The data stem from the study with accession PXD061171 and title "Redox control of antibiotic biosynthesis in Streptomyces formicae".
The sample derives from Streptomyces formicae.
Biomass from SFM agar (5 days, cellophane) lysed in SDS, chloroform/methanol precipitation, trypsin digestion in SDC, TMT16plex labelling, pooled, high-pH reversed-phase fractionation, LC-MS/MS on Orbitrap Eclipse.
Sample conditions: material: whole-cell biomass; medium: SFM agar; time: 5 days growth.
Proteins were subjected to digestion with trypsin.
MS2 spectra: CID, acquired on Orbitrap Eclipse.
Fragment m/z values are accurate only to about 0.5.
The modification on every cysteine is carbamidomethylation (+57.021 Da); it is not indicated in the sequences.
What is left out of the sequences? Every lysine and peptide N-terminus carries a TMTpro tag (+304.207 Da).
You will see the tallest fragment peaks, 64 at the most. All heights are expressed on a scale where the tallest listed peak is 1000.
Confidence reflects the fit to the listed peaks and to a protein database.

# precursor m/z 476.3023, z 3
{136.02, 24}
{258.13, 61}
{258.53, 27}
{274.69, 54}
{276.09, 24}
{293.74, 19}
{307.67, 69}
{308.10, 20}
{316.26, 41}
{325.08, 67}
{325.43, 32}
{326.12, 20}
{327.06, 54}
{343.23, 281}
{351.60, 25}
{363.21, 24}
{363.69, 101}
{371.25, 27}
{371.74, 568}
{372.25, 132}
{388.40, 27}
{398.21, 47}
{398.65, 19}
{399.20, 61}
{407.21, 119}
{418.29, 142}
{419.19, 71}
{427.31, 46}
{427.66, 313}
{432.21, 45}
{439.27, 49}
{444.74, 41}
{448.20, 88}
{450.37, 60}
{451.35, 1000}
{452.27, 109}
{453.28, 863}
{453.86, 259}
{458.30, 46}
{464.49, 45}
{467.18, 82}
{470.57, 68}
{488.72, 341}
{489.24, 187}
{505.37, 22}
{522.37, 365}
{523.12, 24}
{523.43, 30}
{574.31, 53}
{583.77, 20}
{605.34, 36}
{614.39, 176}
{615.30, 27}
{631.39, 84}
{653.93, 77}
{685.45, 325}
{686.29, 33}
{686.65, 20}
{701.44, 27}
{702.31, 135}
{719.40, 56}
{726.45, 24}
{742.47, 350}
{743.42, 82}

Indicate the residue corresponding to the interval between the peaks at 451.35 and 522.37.
The residue mass of alanine (A) is 71.04, which matches the gap of 71.02.

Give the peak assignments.
  136.02 Imm-Y
  343.23 y3++
  371.74 b4++
  407.21 y4++
  418.29 b1
  451.35 y1
  452.27 y1 iso1
  453.28 b5++
  488.72 b6++
  522.37 y2
  614.39 b3
  615.30 b3 iso1
  685.45 y3
  686.29 y3 iso1
  742.47 b4
  743.42 b4 iso1

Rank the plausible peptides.
IPVQYAK [99%]